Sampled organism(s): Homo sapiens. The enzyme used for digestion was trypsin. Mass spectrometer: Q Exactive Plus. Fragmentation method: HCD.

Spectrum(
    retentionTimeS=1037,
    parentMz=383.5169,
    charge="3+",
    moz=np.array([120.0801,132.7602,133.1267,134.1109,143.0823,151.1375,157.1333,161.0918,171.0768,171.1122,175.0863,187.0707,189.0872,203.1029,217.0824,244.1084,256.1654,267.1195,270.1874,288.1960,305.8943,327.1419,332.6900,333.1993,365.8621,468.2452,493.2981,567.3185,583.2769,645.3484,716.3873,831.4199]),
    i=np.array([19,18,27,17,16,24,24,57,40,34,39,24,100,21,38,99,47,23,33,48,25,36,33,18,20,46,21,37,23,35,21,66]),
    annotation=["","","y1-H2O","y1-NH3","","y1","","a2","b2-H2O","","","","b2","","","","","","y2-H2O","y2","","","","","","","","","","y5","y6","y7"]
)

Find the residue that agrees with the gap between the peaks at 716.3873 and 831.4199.
Observed 115.0326, residue mass 115.0269, matched to aspartate (D).

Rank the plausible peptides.
TSEDADELHK[Label:2H(4)], 0.99

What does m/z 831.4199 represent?
m/z 831.4199 is y7: the last 7 residues (DADELHK), charge 1+.

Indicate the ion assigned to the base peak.
The signal at m/z 189.0872 corresponds to b2, namely the first 2 residues (TS), charge 1+.